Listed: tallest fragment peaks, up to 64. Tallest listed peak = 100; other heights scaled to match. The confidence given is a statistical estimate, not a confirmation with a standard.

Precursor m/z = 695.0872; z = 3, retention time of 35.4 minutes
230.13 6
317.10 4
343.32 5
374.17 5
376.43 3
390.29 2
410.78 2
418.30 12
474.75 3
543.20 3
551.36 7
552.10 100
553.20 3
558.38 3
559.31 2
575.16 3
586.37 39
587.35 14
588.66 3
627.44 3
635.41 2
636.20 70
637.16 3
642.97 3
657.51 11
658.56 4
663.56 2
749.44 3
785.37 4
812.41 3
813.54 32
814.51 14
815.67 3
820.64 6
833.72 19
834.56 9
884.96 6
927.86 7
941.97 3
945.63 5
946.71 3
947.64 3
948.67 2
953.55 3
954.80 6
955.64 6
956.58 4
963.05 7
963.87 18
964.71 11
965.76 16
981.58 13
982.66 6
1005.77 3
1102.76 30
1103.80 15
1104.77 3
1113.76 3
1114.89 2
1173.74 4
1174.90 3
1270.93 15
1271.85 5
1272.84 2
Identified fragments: {"552.10": "y6(2+)", "636.20": "y8(2+)", "586.37": "b4", "813.54": "b6", "1102.76": "y6", "833.72": "y12(2+)", "1270.93": "y8", "1103.80": "y6+i", "814.51": "b6+i", "981.58": "b8", "418.30": "b2", "657.51": "a5", "982.66": "b8+i", "820.64": "y3", "1271.85": "y8+i", "1173.74": "y7", "376.43": "y1", "558.38": "a4", "749.44": "y10(2+)", "1005.77": "y5", "1174.90": "y7+i", "390.29": "a2"}
Proposed peptide: [TMT6plex]-STPAVQPAPGQSK[TMT6plex]K[TMT6plex] [0.99]
Mods: a TMT 6/10/11-plex tag on the N-terminus, a TMT 6/10/11-plex tag on K13 and a TMT 6/10/11-plex tag on K14
Monoisotopic mass: 2082.2406 Da
Explained intensity: 66%
Backbone bonds with an ion: 8 of 13
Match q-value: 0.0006
Observed mass: 2082.240 Da

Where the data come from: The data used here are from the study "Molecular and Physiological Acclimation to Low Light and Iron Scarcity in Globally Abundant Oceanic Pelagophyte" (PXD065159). The sample derives from Pelagomonas calceolata. Sample details: strain: CCMP1756; material: cells; medium: Aquil synthetic seawater; mixed conditions: iron replete, deplete and resupply at high and low light, day and night, plus pooled reference; fraction: 4. The proteins underwent trypsin digestion. Precursors were fragmented using CID; instrument: LTQ Orbitrap Velos. Fragments were measured at unit resolution, so match them within 0.5 m/z.